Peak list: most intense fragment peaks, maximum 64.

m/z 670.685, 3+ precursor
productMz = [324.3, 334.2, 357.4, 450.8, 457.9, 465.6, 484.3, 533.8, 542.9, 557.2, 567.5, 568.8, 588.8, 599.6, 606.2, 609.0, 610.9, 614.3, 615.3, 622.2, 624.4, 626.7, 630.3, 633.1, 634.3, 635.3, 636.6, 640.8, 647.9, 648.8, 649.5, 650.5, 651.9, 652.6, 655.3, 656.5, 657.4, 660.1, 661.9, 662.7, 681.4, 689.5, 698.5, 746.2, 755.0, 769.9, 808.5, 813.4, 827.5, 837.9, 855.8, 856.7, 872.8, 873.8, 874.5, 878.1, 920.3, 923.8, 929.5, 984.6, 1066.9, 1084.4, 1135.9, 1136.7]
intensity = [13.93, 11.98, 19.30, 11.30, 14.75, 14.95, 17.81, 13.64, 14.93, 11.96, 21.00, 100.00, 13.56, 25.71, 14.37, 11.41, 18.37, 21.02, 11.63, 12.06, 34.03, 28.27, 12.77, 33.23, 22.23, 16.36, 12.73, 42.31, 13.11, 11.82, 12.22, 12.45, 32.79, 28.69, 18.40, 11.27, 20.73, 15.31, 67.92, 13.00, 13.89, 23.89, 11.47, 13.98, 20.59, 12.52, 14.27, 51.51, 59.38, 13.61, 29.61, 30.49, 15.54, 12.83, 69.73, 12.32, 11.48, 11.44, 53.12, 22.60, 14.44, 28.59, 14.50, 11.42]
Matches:
#1 AGGSASAMLQPLLDNQVGFK[Label:13C(6)] (90%)
Mods: a heavy SILAC label on K20
Molecular formula: C81[13C]6H142N24O28S
Calculated monoisotopic mass: 2009.0347 Da
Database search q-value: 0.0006
Organism: Mus musculus
Neutral mass: 2009.033 Da
Ion assignments:
| m/z | ion |
|---|---|
| 568.8 | y10^2+ |
| 874.5 | b10 |
| 827.5 | b17^2+ |
| 929.5 | b19^2+ |
| 813.4 | y7 |
| 633.1 | y11^2+ or b8 |
| 1084.4 | b12 |
| 599.6 | b13^2+ |
| 689.5 | y12^2+ |
| 755.0 | y13^2+ |
| 357.4 | y3 |
| 484.3 | b7-H2O |
| 542.9 | b12^2+ |
| 698.5 | y6 |

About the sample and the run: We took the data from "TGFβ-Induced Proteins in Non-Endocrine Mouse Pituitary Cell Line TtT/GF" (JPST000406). Sample source (organism): Mus musculus. Sample details: strain: TtT/GF; material: cultured cells; silac mix: vehicle (light) and SB431542 TGFβ receptor I inhibitor (heavy); fraction: fraction 22. The digest was prepared with trypsin. The measurements were made on LTQ Orbitrap. The fragment scans are low resolution (about ±0.5 m/z).